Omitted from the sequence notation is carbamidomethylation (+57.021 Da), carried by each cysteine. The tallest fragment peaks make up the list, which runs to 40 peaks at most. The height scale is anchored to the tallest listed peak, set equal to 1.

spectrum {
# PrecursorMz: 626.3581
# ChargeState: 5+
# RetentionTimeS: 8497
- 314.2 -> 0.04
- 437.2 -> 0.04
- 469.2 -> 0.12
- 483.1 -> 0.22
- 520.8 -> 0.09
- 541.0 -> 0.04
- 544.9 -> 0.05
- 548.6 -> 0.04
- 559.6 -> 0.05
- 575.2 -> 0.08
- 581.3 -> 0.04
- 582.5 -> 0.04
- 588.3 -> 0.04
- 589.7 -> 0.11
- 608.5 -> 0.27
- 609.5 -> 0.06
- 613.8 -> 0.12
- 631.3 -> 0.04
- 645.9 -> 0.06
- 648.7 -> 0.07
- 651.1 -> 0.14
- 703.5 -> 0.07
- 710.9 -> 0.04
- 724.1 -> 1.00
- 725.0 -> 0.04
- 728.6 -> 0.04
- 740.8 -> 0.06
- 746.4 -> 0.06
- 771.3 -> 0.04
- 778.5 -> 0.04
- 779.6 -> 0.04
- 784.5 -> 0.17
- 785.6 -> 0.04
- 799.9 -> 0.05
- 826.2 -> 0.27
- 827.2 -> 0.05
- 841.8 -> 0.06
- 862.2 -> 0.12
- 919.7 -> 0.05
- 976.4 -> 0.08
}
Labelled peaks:
y13(2+): 724.1
y17(3+): 651.1
y15(2+): 862.2
y8(2+): 469.2
y16(3+): 613.8
b11(2+): 589.7
y14(3+): 520.8
b13(2+): 703.5
b6-NH3: 631.3
b7: 779.6
Putative peptide: NK[+8.0142]GVQLMLDAVIDYLPSPLDVK[+8.0142]PIIGHR[+10.0083] (90%)
Formula: C123[13C]18H233N29[15N]8O39S; Theoretical neutral mass: 3126.7474 Da; Mass error: +2.2 ppm; Cleavages seen: 7 of 27; Source protein: Elongation factor G (fusA, A6QEJ9); Location: 264-291; Taxon: Staphylococcus aureus; Measured neutral mass: 3126.754 Da

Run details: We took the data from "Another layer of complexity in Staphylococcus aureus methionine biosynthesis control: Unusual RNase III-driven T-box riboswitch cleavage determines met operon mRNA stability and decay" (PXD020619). Origin (species): Staphylococcus aureus subsp. aureus str. Newman. Glass-bead lysis, TCEP reduction, iodoacetamide alkylation, tryptic in-solution digest, C18 ZipTip desalting; nanoLC (20 cm C18, 180 min acetonitrile gradient) on Orbitrap Elite/Velos Pro, full scan at 60,000 resolution, top-20 CID MS/MS in ion trap. Proteolytic enzyme: trypsin. The method of fragmentation was CID. Fragments were measured at unit resolution, so match them within 0.5 m/z.